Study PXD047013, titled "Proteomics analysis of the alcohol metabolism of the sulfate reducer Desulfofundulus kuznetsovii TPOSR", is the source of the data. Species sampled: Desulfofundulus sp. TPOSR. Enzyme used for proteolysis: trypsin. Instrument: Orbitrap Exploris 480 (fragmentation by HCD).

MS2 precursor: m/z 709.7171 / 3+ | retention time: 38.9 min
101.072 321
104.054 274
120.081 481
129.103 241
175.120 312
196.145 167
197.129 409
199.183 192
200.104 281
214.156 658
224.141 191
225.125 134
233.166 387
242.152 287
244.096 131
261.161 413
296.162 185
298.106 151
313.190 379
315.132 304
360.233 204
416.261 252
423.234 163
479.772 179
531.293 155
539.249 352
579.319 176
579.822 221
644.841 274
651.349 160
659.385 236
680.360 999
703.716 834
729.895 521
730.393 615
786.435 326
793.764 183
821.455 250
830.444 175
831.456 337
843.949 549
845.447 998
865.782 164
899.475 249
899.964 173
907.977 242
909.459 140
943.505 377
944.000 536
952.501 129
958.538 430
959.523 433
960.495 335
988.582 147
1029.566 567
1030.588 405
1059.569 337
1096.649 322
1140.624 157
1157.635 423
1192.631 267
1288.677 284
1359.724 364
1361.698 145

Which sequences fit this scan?
QLAQDLVAMQALGEKDLAGR
Confidence: 99%

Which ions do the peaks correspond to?
101.07  a1
104.05  imm M
175.12  y1
200.10  internal AQ
214.16  a2
224.14  b2-H2O
225.13  b2-NH3
242.15  b2
244.10  internal QD
296.16  b3-NH3
313.19  b3
315.13  internal AQD
416.26  y4
423.23  y8++
479.77  y9++
531.29  y5
539.25  b5-NH3
579.32  y11++
579.82  y11++ isotope
644.84  y12++
651.35  b6-H2O
659.39  y6
680.36  y13++
703.72  prec-H2O+++
729.90  y14++
730.39  y14++ isotope
786.44  y15++
821.46  b8-H2O
843.95  y16++
845.45  y8
899.48  y17-NH3++
907.98  y17++
943.51  y18++
944.00  y18++ isotope
952.50  b9-H2O
958.54  y9
1029.57  y10
1140.62  y11-NH3
1157.64  y11
1288.68  y12
1359.72  y13

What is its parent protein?
SLH domain-containing protein (GFC01_06525, A0A6N7IPE9, Desulfofundulus thermobenzoicus), residues 111 to 130.